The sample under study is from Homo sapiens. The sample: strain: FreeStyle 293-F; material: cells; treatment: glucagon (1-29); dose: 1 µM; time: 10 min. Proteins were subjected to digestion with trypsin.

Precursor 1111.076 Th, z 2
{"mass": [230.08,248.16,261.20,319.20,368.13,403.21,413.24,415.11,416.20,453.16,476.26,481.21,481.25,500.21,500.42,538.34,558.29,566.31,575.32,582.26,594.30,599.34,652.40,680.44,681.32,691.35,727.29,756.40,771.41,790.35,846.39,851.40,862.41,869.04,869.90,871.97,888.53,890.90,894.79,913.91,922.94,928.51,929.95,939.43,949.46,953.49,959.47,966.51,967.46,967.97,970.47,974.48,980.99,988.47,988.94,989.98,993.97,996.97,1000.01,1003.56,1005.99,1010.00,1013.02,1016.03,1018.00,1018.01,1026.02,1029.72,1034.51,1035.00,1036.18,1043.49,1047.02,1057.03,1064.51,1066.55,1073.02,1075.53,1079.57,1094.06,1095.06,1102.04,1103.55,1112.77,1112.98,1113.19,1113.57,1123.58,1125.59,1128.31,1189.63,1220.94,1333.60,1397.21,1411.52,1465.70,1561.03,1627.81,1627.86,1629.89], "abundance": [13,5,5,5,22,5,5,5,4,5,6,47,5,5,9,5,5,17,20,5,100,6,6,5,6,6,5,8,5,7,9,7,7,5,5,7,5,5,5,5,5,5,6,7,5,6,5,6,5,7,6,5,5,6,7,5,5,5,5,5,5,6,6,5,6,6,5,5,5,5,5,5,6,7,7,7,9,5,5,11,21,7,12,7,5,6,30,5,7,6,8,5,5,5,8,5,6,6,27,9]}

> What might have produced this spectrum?
[+57.0215]-YM[+15.9949]LLPNQVWDSIIQQATK (0.90)

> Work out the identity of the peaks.
248.16 -> y2, 319.20 -> y3, 368.13 -> b2, 481.21 -> b3, 558.29 -> y5-NH3, 566.31 -> a4, 575.32 -> y5, 594.30 -> b4, 691.35 -> b5, 1189.63 -> y10, 1627.86 -> y14

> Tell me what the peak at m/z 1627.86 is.
m/z 1627.86: y14, the last 14 residues (PNQVWDSIIQQATK), charge 1+.

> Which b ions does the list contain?
b2, b3, b4 and b5.

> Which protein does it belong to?
Exportin-1 (XPO1, O14980), residues 657 to 674.